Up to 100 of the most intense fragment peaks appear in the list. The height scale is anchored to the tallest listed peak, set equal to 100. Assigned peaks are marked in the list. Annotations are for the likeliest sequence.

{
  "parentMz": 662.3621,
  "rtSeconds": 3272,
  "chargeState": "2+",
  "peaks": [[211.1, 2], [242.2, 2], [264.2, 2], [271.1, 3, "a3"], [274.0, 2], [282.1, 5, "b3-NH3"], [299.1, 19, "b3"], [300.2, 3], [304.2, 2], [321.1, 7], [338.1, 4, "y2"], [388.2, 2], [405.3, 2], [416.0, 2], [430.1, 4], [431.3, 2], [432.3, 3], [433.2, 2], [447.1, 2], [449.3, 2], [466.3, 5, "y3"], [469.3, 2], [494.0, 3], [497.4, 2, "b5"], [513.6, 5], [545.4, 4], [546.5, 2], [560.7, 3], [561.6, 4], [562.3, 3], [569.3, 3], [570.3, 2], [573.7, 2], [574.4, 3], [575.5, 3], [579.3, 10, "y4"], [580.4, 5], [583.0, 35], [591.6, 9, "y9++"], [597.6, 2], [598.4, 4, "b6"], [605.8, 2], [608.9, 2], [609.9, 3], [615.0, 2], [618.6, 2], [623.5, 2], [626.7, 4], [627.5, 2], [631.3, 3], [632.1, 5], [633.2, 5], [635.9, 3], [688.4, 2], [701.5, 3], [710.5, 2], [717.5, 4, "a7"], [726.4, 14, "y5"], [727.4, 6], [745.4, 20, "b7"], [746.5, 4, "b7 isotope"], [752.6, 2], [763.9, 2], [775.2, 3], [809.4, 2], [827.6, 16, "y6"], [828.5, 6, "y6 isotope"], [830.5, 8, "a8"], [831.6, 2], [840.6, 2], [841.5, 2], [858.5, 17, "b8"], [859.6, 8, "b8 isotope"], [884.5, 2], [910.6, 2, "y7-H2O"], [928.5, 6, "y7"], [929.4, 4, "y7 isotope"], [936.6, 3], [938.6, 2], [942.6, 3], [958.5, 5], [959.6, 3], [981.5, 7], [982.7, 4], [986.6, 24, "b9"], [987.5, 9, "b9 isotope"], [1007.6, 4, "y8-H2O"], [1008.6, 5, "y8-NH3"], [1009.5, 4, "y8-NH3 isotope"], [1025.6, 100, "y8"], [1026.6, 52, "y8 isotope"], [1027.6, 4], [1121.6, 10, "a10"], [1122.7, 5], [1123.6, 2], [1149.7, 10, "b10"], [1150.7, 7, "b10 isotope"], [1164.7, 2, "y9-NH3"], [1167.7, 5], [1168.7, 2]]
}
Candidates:
1. AARPTTFLQYR, probability 99%
Chemical formula: C60H94N18O16; Calculated monoisotopic mass: 1322.7095 Da; Error: +0.1 ppm; Share of listed intensity explained: 64%; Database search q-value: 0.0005; Order not shown by the fragments: none

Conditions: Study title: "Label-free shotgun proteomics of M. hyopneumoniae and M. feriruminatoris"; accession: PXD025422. Species listed for the study: Mesomycoplasma hyopneumoniae 232 and Mycoplasma feriruminatoris. Peptides were generated by digestion with trypsin. The instrument was LTQ Orbitrap Velos, and the fragmentation method was CID. Fragment m/z values are accurate only to about 0.5.